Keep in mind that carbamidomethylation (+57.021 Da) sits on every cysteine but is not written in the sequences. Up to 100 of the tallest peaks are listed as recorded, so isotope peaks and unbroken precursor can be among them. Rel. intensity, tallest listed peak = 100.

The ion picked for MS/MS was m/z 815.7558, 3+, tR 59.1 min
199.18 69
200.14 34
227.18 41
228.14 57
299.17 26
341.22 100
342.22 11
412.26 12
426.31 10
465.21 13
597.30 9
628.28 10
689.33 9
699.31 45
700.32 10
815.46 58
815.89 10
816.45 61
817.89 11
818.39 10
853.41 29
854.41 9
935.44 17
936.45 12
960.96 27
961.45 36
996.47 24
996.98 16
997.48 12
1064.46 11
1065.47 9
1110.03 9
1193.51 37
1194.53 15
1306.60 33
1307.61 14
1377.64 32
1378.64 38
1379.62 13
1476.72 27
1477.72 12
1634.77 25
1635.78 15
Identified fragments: 465.21 is y4 | 628.28 is y5 | 699.31 is y6 | 935.44 is y8 | 1064.46 is y9 | 1193.51 is y10 | 1306.60 is y11 | 1377.64 is y12 | 689.33 is y12++ | 1476.72 is y13 | 1634.77 is y15 | 817.89 is y15++ | 853.41 is y16++ | 960.96 is y18++ | 996.47 is y19++ | 1110.03 is y21++ | 227.18 is b2 | 341.22 is b3 | 199.18 is a2 | 200.14 is int IN-CO | 228.14 is int IN | 299.17 is int NLA | 342.22 is b3 iso1 | 700.32 is y6 iso1 | 818.39 is y15++ iso1 | 961.45 is y18++ iso1 | 996.98 is y19++ iso1 | 997.48 is y19++ iso2 | 1065.47 is y9 iso1 | 1307.61 is y11 iso1 | 1378.64 is y12 iso1 | 1477.72 is y13 iso1 | 1635.78 is y15 iso1
First choice: IINLASQAGTVAIEEHVAYCASK (prob. 99%)
Modified residues: only the fixed ones
Theoretical neutral mass: 2444.2370 Da
Precursor error: +3.5 ppm
Share of listed intensity explained: 81%
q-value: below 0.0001
Protein match: Oxidoreductase, short-chain dehydrogenase/reductase (BruAb1_1617, Q57BP7)
Taxon: Brucella abortus
Residues whose order the peaks leave open: S6-Q7, G9-T10, H16-V17, C20-K23

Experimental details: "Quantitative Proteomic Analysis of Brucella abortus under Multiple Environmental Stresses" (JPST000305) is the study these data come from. Source species: Brucella abortus. Sample details: strain: 104-M; material: cells. Digestion: trypsin. Mass spectrometer: Q Exactive.